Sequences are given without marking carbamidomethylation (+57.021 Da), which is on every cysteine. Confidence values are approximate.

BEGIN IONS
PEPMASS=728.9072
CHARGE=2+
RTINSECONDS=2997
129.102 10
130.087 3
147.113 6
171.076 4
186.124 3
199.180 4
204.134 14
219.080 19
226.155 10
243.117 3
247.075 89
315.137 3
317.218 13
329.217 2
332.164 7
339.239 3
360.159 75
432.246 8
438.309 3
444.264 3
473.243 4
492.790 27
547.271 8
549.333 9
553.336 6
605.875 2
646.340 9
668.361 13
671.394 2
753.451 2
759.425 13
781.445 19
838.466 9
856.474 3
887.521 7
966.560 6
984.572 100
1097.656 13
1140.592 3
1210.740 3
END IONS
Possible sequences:
#1 DMIIPKLVDDLGK [99%]
Chemical formula: C65H113N15O20S; Theoretical neutral mass: 1455.8007 Da; Precursor mass error: -0.6 ppm; Measured neutral mass: 1455.800 Da
Peaks accounted for:
y1-H2O 129.102
y1-NH3 130.087
y1 147.113
y2-H2O 186.124
y2 204.134
a2 219.080
internal PK 226.155
b2 247.075
y3 317.218
a3 332.164
internal IPK 339.239
b3 360.159
y4 432.246
internal PKLV 438.309
y8(2+) 444.264
b4 473.243
y9(2+) 492.790
y5 547.271
y10(2+) 549.333
internal PKLVD 553.336
y11(2+) 605.875
y6 646.340
internal PKLVDD 668.361
y12(2+) 671.394
y7 759.425
y8 887.521
y9-H2O 966.560
y9 984.572
y10 1097.656
b10 1140.592
y11 1210.740

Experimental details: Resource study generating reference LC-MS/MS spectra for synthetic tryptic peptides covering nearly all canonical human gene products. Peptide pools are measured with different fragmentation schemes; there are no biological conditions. Sample details: run type: standard. MS/MS fragmentation: HCD. Source: synthetic peptides.